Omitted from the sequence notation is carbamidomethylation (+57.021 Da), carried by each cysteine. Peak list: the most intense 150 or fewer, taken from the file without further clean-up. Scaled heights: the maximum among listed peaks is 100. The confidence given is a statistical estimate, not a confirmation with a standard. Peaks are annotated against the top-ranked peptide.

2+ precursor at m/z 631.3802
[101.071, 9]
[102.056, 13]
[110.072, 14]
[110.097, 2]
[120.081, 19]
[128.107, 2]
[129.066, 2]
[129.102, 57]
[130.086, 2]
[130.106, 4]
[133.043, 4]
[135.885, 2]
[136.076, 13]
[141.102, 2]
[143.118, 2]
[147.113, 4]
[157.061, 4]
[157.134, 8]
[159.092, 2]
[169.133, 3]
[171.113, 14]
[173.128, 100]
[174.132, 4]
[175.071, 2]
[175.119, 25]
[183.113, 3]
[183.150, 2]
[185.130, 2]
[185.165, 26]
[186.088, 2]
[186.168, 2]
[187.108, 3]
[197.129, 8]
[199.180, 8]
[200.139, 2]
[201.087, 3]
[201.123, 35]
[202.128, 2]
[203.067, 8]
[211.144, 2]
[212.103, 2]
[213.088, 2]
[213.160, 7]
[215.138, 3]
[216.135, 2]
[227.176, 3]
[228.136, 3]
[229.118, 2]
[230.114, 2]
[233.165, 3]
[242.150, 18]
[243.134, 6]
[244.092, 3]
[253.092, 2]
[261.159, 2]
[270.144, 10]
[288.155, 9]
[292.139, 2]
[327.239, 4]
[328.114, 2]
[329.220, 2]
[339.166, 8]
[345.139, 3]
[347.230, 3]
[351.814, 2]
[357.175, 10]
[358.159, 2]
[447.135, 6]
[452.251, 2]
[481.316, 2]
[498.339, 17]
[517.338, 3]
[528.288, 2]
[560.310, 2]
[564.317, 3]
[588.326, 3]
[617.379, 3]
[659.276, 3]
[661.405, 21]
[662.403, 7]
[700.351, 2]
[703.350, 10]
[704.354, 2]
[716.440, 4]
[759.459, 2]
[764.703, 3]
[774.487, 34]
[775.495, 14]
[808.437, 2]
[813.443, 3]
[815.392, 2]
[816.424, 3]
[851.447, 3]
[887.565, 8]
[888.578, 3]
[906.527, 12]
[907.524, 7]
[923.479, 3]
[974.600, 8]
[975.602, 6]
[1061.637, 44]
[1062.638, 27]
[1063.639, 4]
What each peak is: Y immonium at 136.076 | internal-SS-H2O at 157.061 | a2 at 173.128 | a2 iso1 at 174.132 | internal-SS at 175.071 | y1 at 175.119 | b2-H2O at 183.113 | internal-PL-CO at 183.150 | internal-VS at 187.108 | internal-IL-CO at 199.180 | b2 at 201.123 | b2 iso1 at 202.128 | internal-PL at 211.144 | internal-IL at 227.176 | b3-H2O at 270.144 | b3 at 288.155 | b4-H2O at 357.175 | y4-NH3 at 481.316 | y4 at 498.339 | y5 at 661.405 | y5 iso1 at 662.403 | y6 at 774.487 | y6 iso1 at 775.495 | y7 at 887.565 | y8 at 974.600 | y8 iso1 at 975.602 | y9 at 1061.637 | y9 iso1 at 1062.638 | y9 iso2 at 1063.639
Match: TVSSILYPLLR
Match confidence: very strong
Chemical formula: C59H100N14O16
Share of listed intensity explained: 52%
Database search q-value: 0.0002
Source protein: E3 ubiquitin-protein ligase SHPRH (Shprh, Q7TPQ3)
Observed mass: 1260.746 Da

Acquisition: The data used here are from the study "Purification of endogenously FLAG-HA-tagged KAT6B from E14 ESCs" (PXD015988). Sample source (organism): Mus musculus. Conditions of this sample: strain: E14 embryonic stem cells; material: nuclear extract; genotype: endogenous N-terminal FLAG-HA-tagged Kat6b; treatment: FLAG affinity purification, bait KAT6B; extract: anti-FLAG pull-down eluate, in-gel trypsin digest. Proteins were digested with trypsin. Acquisition details: instrument Orbitrap Fusion Lumos, fragmentation HCD.